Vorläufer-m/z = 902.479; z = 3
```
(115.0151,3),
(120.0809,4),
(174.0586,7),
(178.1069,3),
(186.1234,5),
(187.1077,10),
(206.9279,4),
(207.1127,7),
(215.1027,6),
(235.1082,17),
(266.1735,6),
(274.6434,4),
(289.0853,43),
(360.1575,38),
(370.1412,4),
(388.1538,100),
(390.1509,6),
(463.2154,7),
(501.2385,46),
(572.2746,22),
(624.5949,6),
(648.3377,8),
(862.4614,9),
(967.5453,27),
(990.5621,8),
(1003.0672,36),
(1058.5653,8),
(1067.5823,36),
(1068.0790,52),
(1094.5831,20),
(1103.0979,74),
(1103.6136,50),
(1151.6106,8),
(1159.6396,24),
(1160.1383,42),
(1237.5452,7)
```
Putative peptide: (ac)-MDVLAEANGTFALNLLKTLGKDNSK
Estimated probability: 90%
PTMs: acetylation on the N-terminus | Theoretical neutral mass: 2704.4106 Da | Matched intensity: 84% | Backbone bonds with an ion: 11 of 24 | Precursor neutral mass: 2704.415 Da | Residues whose order the peaks leave open: N8-L16, T18-L19, G20-K21, D22-K25
Peak identities: 120.0809 is immonium F | 174.0586 is b(1) | 186.1234 is int(GK) | 187.1077 is int(DV-28) | 215.1027 is int(DV) | 289.0853 is b(2) | 360.1575 is a(3) | 370.1412 is b(3)-18 | 388.1538 is b(3) | 463.2154 is y(4) | 501.2385 is b(4) | 572.2746 is b(5) | 648.3377 is y(6) | 862.4614 is y(8) | 967.5453 is y(18)(2+) | 990.5621 is y(9) | 1003.0672 is y(19)(2+) | 1058.5653 is y(20)-18(2+) | 1067.5823 is y(20)(2+) | 1068.0790 is y(20)(2+) M+1 | 1094.5831 is y(21)-17(2+) | 1103.0979 is y(21)(2+) | 1159.6396 is y(22)(2+) | 1160.1383 is y(22)(2+) M+1

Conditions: The sample was obtained from Homo sapiens. Digestion: trypsin. Precursor fragmentation: HCD.